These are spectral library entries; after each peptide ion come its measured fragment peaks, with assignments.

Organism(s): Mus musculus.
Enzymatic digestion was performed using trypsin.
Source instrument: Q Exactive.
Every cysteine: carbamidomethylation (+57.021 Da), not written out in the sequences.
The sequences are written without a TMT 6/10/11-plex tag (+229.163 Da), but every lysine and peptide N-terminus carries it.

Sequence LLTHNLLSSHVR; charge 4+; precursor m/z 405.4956
108.045 : 29.9%
110.072 : 100.0% "H immonium"
111.056 : 2.9%
112.087 : 1.4% "R-NH3 immonium"
120.081 : 3.4%
155.118 : 2.5%
158.093 : 2.9% "y_1-NH3"
175.119 : 20.6% "y_1"
183.113 : 4.5%
199.181 : 4.1%
200.139 : 17.8% "internal-NL-CO"
206.127 : 12.7% "y_3++"
225.098 : 2.5% "internal-SH"
228.135 : 5.7% "internal-NL"
230.170 : 12.7% "intact tag"
237.136 : 1.4% "internal-HV"
240.638 : 2.3% "y_4-H2O++"
249.643 : 3.5% "y_4++"
252.109 : 4.0% "internal-HN"
257.161 : 2.8% "y_2-NH3"
258.157 : 5.2%
274.187 : 22.1% "y_2"
293.159 : 3.8% "y_5++"
298.071 : 8.3%
315.260 : 5.8% "a_1"
325.714 : 2.9%
333.729 : 10.3%
338.721 : 3.4% "b_4-H2O++"
343.255 : 24.7% "b_1"
347.727 : 15.9% "b_4++"
349.702 : 1.5% "y_6++"
365.191 : 1.5% "internal-HNL"
376.276 : 3.0%
387.200 : 3.5%
390.749 : 1.5%
394.222 : 2.5% "y_3-NH3"
395.742 : 2.5% "b_5-H2O++"
396.738 : 2.3%
400.992 : 3.0% "parent-H2O++++"
401.243 : 3.9% "parent-NH3++++"
411.246 : 12.3% "y_3"
428.343 : 3.0% "a_2"
438.781 : 2.3%
447.293 : 5.0%
456.339 : 23.7% "b_2"
461.290 : 11.5% "b_6++"
480.270 : 3.2% "y_4-H2O"
487.653 : 2.8%
495.321 : 3.3%
498.279 : 13.3% "y_4"
513.365 : 4.0%
514.358 : 2.2%
517.833 : 2.5% "b_7++"
529.392 : 3.9% "a_3"
539.376 : 10.9% "b_3-H2O"
543.831 : 1.5%
552.343 : 2.5% "b_8-H2O++"
557.387 : 33.7% "b_3"
567.299 : 3.9% "y_5-H2O"
585.310 : 28.8% "y_5"
694.444 : 3.2% "b_4"
698.396 : 18.1% "y_6"
708.381 : 3.4%
811.482 : 1.4% "y_7"
Probability: 99%

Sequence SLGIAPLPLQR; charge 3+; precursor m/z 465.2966
102.055 : 5.0%
110.072 : 12.2%
112.087 : 1.8% "R-NH3 immonium"
120.081 : 11.6%
132.012 : 1.7%
136.076 : 4.8%
141.102 : 1.7% "internal-AP-CO"
143.118 : 3.9%
157.126 : 3.8%
159.092 : 1.7%
169.097 : 4.0% "internal-AP"
175.119 : 17.8% "y_1"
183.149 : 32.7% "internal-PL-CO"
211.144 : 12.5% "internal-PL"
215.139 : 1.6%
230.170 : 25.4% "intact tag"
257.161 : 13.2% "y_4++"
265.679 : 1.8%
268.141 : 1.7%
269.124 : 1.7%
286.151 : 5.0% "y_2-NH3"
303.178 : 5.1% "y_2"
313.244 : 4.6%
313.712 : 6.4%
317.201 : 6.9% "b_1"
325.185 : 1.7%
332.170 : 2.2%
336.218 : 1.8%
339.204 : 4.2% "internal-PLQ"
343.257 : 1.6%
362.028 : 2.0%
362.230 : 1.8% "y_6++"
376.276 : 24.3%
399.236 : 1.7% "y_3-NH3"
405.775 : 1.6%
416.262 : 5.4% "y_3"
430.055 : 5.5%
430.287 : 8.7% "b_2"
433.295 : 3.1%
456.298 : 1.6%
486.311 : 4.8%
487.308 : 83.4% "b_3"
489.367 : 9.9%
496.288 : 11.0% "y_4-NH3"
513.315 : 100.0% "y_4"
530.351 : 13.0%
534.291 : 4.7%
541.350 : 4.3%
542.348 : 5.8%
572.398 : 22.5% "a_4"
591.340 : 4.2%
599.398 : 4.0%
600.392 : 72.8% "b_4"
626.405 : 16.9% "y_5"
627.416 : 6.7%
641.419 : 8.3%
643.432 : 5.0% "a_5"
663.333 : 6.3%
671.429 : 54.0% "b_5"
701.418 : 1.6%
703.378 : 4.4%
723.452 : 56.1% "y_6"
754.504 : 5.9%
794.486 : 4.5% "y_7"
Probability: 99%